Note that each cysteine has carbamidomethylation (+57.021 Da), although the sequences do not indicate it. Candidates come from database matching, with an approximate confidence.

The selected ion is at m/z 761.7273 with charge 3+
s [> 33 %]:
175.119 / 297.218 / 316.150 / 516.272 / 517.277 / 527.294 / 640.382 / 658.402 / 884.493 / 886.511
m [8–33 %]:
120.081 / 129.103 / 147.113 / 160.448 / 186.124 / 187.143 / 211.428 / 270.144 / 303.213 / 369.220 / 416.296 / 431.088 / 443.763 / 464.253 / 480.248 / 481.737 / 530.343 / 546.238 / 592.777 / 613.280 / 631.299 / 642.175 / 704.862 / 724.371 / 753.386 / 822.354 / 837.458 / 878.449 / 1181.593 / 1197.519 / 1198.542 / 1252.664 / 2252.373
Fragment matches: 120.081 immonium F, 129.103 y1-18, 147.113 y1, 369.220 b6^2, 480.248 y4, 516.272 b8^2, 527.294 b4, 640.382 b5, 724.371 y6, 837.458 y7, 884.493 b7, 1181.593 y10
Top hit: IRQELPFM[Oxidation]ATENIIMAM[Dioxidation]VK
Probability correct: 85%
Monoisotopic mass: 2282.1473 Da
Precursor mass error: +5.6 ppm
Bonds covered: 10 of 18
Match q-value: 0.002
Species: Homo sapiens
Stretches of unproven order: I1-E4, T10-N12, I14-M15, A16-V18

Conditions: The sample derives from Homo sapiens. The digestion used trypsin. Measured on Q Exactive (HCD).